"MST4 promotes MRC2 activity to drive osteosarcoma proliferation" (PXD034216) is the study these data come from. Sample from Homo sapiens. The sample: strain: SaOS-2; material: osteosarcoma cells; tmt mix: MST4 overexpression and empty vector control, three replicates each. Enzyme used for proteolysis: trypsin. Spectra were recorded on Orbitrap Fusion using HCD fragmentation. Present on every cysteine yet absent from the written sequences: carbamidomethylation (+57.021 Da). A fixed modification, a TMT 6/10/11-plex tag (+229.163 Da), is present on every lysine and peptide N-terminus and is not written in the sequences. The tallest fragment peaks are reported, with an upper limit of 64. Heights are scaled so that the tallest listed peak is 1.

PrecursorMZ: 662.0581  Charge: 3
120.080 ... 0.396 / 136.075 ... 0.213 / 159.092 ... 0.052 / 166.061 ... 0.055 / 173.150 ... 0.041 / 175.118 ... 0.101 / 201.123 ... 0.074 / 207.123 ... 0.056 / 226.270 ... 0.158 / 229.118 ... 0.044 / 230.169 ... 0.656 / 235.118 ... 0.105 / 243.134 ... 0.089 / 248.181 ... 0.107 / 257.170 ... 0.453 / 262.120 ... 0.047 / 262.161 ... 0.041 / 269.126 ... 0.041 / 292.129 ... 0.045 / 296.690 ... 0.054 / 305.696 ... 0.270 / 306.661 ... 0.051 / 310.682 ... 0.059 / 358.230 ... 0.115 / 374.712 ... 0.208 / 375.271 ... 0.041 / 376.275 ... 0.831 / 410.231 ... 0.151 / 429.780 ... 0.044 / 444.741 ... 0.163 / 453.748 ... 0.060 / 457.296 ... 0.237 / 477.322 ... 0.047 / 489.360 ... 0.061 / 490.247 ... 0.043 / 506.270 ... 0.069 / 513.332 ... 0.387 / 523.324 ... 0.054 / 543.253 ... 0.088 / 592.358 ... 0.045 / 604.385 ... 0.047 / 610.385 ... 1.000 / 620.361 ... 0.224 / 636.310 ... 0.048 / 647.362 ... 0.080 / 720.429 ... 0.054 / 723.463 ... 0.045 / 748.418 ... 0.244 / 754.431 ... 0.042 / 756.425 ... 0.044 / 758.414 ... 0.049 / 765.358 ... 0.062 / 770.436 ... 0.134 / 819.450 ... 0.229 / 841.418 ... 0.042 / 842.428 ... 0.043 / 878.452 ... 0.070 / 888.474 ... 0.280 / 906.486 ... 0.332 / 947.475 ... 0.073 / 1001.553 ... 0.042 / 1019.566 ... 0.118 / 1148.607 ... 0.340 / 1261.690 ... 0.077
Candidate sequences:
1. QVYQASLELIPHK 0.99
Modified residues: only the fixed ones; Elemental formula: C86[13C]8H152N20[15N]2O24; Error: -1.7 ppm; Explained intensity: 68%
Peaks accounted for:
* 610.385 = y3
* 376.275 = y1
* 230.169 = whole tag
* 257.170 = y2++
* 513.332 = y2
* 1148.607 = b8
* 906.486 = b6
* 888.474 = b6-H2O
* 305.696 = y3++
* 748.418 = b4
* 457.296 = b2
* 819.450 = b5
* 620.361 = b3
* 136.075 = immonium Y
* 1019.566 = b7
* 358.230 = b1
* 235.118 = internal-PH
* 243.134 = internal-LE
* 1261.690 = b9
* 201.123 = internal-SL
* 207.123 = internal-PH-CO
* 723.463 = y4
* 292.129 = internal-YQ
* 592.358 = a3
* 1001.553 = b7-H2O